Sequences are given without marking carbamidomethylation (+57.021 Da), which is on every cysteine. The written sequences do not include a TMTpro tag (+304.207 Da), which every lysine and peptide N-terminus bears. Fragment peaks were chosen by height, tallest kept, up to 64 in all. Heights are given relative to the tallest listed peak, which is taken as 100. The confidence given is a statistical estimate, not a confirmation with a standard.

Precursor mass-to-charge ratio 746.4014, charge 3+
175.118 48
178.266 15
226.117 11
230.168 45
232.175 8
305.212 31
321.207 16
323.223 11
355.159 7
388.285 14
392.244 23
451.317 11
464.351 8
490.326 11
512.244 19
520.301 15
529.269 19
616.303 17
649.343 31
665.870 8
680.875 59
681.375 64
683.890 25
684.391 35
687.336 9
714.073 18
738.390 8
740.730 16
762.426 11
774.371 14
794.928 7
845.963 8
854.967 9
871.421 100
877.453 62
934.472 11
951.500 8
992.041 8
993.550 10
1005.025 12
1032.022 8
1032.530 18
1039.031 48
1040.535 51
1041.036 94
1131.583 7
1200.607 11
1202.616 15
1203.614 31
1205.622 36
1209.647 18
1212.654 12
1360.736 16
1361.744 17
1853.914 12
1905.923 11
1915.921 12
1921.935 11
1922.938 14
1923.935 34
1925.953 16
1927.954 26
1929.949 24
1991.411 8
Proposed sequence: SQELDGKPSASPQER
Est. probability: 99%
PTMs: only the fixed ones
Formula: C82[13C]14H159N23[15N]4O33
Theoretical neutral mass: 2236.1945 Da
Share of listed intensity explained: 48%
Bonds covered: 12 of 14
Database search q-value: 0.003
Precursor neutral mass: 2236.182 Da
What each peak is: y1 175.12, y4 529.27, y5 616.30, y6 687.34, y7 774.37, y8 871.42, y10 1360.74, y10^2 680.88, y11^2 738.39, y12^2 794.93, b1 392.24, b2 520.30, b3 649.34, b4 762.43, b5 877.45, b6 934.47, b7^2 683.89, b11^2 854.97, y4-NH3 512.24, b11-H2O^2 845.96, parent-NH3^3 740.73, int. PQE 355.16, whole tag 305.21, y10^2+i 681.38, b7^2+i 684.39, y10+i 1361.74

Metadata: The sample: fraction: 6. Digestion of the proteins employed trypsin. Fragmentation type: HCD.